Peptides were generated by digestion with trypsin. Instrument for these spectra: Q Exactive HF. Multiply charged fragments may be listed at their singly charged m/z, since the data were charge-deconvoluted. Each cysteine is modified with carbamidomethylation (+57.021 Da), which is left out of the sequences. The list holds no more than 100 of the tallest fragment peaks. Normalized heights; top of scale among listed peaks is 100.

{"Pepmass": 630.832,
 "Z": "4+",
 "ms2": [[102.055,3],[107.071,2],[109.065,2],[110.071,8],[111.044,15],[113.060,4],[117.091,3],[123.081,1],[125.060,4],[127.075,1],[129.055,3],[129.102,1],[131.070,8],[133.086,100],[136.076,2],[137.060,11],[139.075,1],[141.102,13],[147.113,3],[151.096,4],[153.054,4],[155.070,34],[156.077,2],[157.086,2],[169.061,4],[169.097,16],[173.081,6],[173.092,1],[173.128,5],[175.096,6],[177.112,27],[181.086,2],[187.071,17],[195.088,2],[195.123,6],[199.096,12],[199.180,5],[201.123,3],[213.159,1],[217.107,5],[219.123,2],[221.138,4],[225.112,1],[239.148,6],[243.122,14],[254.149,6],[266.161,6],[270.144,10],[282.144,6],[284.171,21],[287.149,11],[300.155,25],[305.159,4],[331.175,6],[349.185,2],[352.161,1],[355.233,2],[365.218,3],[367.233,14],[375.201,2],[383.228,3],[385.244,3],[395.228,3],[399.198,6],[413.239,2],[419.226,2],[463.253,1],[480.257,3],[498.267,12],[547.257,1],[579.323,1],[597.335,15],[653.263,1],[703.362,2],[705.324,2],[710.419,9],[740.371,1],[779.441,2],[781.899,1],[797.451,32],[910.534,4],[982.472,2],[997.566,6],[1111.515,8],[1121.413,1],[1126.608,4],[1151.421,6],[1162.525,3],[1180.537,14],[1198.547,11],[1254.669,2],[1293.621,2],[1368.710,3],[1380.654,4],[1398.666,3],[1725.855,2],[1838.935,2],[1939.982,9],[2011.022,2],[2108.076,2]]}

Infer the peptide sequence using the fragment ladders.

For precursor m/z 630.832 and charge 4+: neutral mass 2519.299 Da.

In the y series, reading runs from the C-terminus and begins at water plus a proton (19.018):
y1 147.113: +128.095 = K
y2 284.171: +137.058 = H
y3 399.198: +115.027 = D
y4 498.267: +99.069 = V
y5 597.335: +99.068 = V
y6 710.419: +113.084 = L/I
y7 797.451: +87.032 = S
y8 910.534: +113.083 = L/I
y9 997.566: +87.032 = S
y10 1126.608: +129.042 = E
y(n) 1254.669: +128.061 = a gap that may be Q, or A + G (this step gives no order)
y(n) 1368.710: +114.041 = N
y(n) 1725.855: +357.145 = an unread stretch
y(n) 1838.935: +113.080 = L/I
y(n) 1939.982: +101.047 = T
y(n) 2011.022: +71.040 = A
y(n) 2108.076: +97.054 = P
Step from the last y ion to MH+: 412.23 = an unread stretch

We read the b series from the N-terminus, starting from a proton (1.007):
b(n) 187.071: +186.064 = a gap that may be W, or A + D, or E + G (this step gives no order)
b(n) 300.155: +113.084 = L/I
b(n) 413.239: +113.084 = L/I

That gives (186.064 Da)LLPATL(357.145 Da)N(128.061 Da)ESLSLVVDHK; these steps do not settle the rest. L = Leu or Ile.

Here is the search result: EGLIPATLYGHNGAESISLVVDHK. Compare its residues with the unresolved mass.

186.064 = EG (calculated 186.064)
357.145 = YGH (calculated 357.144)
128.061 = GA (calculated 128.059)
Peptide mass: 2519.302 Da (calculated).

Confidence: confident
Ions assigned: 102.055 (a1), 110.071 (imm(H)), 129.102 (y1-H2O), 136.076 (imm(Y)), 147.113 (y1), 169.061 (b2-H2O), 187.071 (b2), 266.161 (y2-H2O), 270.144 (int. PAT), 282.144 (b3-H2O), 284.171 (y2), 300.155 (b3), 352.161 (int. VDH), 383.228 (int. IPAT), 385.244 (a4), 395.228 (b4-H2O), 399.198 (y3), 413.239 (b4), 480.257 (y4-H2O), 498.267 (y4), 579.323 (y5-H2O), 597.335 (y5), 703.362 (y20+++), 710.419 (y6), 779.441 (y7-H2O), 781.899 (y15++), 797.451 (y7), 910.534 (y8), 997.566 (y9), 1126.608 (y10), 1254.669 (y12), 1368.710 (y13), 1725.855 (y16), 1838.935 (y17), 1939.982 (y18), 2011.022 (y19), 2108.076 (y20)